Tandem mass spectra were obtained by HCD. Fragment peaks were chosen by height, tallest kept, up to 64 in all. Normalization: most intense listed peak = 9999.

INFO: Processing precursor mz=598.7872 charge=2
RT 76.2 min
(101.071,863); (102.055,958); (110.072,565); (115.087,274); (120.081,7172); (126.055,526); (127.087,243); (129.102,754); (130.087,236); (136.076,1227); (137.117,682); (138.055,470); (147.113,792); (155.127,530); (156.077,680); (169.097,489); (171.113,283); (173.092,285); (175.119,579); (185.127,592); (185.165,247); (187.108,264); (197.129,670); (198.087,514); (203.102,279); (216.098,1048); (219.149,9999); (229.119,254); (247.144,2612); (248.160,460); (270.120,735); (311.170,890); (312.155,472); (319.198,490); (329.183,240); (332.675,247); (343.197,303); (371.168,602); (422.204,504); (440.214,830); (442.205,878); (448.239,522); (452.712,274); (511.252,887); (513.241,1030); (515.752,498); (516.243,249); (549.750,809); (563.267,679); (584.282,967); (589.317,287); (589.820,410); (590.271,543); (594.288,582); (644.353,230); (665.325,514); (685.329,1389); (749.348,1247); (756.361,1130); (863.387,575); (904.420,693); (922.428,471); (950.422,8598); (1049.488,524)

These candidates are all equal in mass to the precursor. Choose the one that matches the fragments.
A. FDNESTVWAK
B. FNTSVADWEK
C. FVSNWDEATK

Answer: C
The counts of b and y ions that match are 2 for A, 2 for B and 10 for C.

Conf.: good
Peak annotations:
ion	m/z
y1	147.113
y2	248.160
y3	319.198
y4	448.239
y5	563.267
y6	749.348
y7	863.387
y8	950.422
y9	1049.488
b2	247.144
y1-H2O	129.102
y1-NH3	130.087
y9-H2O 2+	516.243
a2	219.149
precursor-NH3 2+	590.271
VS-H2O internal	169.097
AT internal	173.092
VS internal	187.108
imm E	102.055
imm F	120.081